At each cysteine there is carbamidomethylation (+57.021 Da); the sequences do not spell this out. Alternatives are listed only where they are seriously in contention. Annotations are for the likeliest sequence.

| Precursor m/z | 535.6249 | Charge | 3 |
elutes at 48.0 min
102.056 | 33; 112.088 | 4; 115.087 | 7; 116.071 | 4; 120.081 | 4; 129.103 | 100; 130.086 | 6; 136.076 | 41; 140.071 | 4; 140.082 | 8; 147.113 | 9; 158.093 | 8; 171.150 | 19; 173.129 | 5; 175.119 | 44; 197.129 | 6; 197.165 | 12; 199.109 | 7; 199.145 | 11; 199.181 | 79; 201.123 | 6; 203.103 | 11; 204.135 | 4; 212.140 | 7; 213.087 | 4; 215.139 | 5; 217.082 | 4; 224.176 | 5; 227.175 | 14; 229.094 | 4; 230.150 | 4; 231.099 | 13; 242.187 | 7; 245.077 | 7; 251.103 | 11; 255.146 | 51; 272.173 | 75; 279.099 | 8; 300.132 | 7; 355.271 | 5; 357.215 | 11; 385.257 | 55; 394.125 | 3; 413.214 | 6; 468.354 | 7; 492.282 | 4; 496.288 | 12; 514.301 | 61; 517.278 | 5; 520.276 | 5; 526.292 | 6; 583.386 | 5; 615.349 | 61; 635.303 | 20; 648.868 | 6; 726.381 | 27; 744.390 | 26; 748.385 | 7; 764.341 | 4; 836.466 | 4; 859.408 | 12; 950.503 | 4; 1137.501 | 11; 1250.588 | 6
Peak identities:
175.12  y1+ +R
272.17  y2+ +P
385.26  y3+ +I
514.30  y4+ +E
615.35  y5+ +T
744.39  y6+ +E
859.41  y7+ +D
1137.50  y9+ +DY
1250.59  y10+ +I
227.18  b2+ +LI
355.27  b3+ +K
468.35  b4+ +I
583.39  b5+ +D
158.09  y1-NH3+
255.15  y2-NH3+
496.29  y4-H2O+
726.38  y6-H2O+
199.18  a2+
203.10  internal ET-CO
213.09  internal ET-H2O
217.08  internal DE-CO
231.10  internal ET
242.19  internal IK
245.08  internal DE
251.10  internal DY-CO
279.10  internal DY
357.22  internal KID
394.13  internal DYD
520.28  internal KIDY
102.06  imm. E
112.09  imm. R-NH3
136.08  imm. Y
Interpretation: LIKIDYDETEIPR (99%)
Modified residues: none
Chemical formula: C72H117N17O24
Calculated monoisotopic mass: 1603.8457 Da
Backbone bonds with an ion: 11 of 12
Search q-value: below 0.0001
Protein: Transcription elongation factor GreA (greA, A0A0B7GV08)
Measured neutral mass: 1603.853 Da

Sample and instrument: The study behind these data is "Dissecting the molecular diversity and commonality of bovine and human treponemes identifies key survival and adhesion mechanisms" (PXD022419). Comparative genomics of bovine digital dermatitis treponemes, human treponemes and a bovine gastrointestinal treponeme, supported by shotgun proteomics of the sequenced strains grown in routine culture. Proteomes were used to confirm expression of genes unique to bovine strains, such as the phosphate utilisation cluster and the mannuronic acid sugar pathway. Sample conditions: material: cell pellet. Proteolytic enzyme: trypsin. Acquired on Q Exactive.